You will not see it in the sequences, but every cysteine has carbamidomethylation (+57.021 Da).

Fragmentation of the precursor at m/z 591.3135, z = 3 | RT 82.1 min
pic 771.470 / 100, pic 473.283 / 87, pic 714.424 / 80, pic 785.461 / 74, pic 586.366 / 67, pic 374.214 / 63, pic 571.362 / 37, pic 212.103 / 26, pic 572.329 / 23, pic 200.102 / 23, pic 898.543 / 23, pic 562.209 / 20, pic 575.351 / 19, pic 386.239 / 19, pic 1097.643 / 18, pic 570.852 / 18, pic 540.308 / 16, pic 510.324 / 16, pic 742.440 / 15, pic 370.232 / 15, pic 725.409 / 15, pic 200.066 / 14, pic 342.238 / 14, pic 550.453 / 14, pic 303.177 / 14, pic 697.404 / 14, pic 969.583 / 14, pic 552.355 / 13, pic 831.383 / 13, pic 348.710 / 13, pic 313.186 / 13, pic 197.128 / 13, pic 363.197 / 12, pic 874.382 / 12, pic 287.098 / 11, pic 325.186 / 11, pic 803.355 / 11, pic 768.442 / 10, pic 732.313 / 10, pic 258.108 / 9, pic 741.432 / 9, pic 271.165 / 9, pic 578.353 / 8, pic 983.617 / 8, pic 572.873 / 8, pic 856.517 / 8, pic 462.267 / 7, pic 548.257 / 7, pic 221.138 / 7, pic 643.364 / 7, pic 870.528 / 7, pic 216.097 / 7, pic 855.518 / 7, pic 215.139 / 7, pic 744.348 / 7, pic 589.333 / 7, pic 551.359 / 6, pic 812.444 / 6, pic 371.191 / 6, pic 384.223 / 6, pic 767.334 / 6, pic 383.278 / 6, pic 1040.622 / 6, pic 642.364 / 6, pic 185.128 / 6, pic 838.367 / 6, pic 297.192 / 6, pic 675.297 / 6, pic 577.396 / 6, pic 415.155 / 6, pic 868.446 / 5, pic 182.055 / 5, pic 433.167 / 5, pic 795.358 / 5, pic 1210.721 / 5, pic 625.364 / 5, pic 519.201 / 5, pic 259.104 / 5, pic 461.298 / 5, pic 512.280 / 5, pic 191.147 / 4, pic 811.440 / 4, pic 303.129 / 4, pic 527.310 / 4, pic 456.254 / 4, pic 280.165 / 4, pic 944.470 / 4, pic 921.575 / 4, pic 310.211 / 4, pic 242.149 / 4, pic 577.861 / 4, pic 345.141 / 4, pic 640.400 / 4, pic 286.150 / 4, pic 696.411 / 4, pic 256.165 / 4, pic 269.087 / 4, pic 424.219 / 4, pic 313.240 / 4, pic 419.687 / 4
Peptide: [+43.0058]-SSSQELGAALAQLVAQR, 99%
PTMs: carbamylation on the N-terminus | Elemental formula: C73H126N24O27 | Monoisotopic mass: 1770.9224 Da | Precursor mass error: -2.1 ppm | Explained intensity: 51% | Protein: 6-phosphogluconolactonase (PGLS, O95336) | Protein positions: 13-29 | Organism: Homo sapiens | Residues whose order the peaks leave open: S1-Q4, Q16-R17
Peak identities:
185.13  internal-AL
200.07  b2-H2O
200.10  internal-AQ
216.10  internal-SQ
242.15  internal-QL
256.17  internal-AAL
258.11  internal-QE
286.15  y2-NH3
287.10  b3-H2O
303.13  internal-SSQ
303.18  y2
313.19  internal-LAQ
345.14  internal-SQE
371.19  internal-QEL
374.21  y3
384.22  internal-ALAQ
415.16  b4-H2O
433.17  b4
456.25  y4-NH3
473.28  y4
562.21  b5
586.37  y5
675.30  b6
697.40  y6-NH3
714.42  y6
725.41  y14-H2O++
732.31  b7
768.44  y7-NH3
785.46  y7
803.36  b8
812.44  y16-H2O++
874.38  b9
898.54  y8
969.58  y9
1040.62  y10
1097.64  y11
1210.72  y12

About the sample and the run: Source species: Homo sapiens. Sample conditions: strain: BT-474; material: cultured breast cancer cells; extract: full proteome, hydrophilic strong anion exchange fractionation; fraction: 4. The data were collected using HCD fragmentation.